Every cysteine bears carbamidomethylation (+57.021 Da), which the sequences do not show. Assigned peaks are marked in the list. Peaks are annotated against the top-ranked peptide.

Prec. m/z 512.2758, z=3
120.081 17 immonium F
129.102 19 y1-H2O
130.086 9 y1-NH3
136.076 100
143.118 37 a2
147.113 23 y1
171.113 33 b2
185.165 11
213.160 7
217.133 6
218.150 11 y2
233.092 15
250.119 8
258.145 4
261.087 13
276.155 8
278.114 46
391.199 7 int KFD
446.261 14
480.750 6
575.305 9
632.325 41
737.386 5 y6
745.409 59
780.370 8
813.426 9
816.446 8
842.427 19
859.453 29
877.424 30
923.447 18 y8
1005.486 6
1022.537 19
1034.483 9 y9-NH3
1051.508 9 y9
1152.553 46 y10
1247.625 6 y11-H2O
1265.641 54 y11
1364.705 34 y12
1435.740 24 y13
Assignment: VAVLTQGEKFDEAK - high, 99%
Elemental formula: C68H111N17O23 | Calculated monoisotopic mass: 1533.8039 Da | Measured neutral mass: 1533.806 Da

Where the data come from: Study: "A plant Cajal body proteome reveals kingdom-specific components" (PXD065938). Taxonomy: Nicotiana benthamiana. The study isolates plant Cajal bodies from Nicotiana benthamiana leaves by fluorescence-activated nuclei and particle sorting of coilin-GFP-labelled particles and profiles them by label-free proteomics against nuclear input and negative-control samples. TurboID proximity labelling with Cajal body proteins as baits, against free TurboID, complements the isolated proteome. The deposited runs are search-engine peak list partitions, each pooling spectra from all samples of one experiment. The sample: material: leaf nuclear fractions and isolated Cajal bodies; extract: fluorescence-activated sorted nuclei and particles, crosslink reversed; method: label-free, Orbitrap Exploris 480, top20 HCD; pooled peak list. The proteins underwent trypsin digestion. Note that fragments of known charge are reported as if singly charged.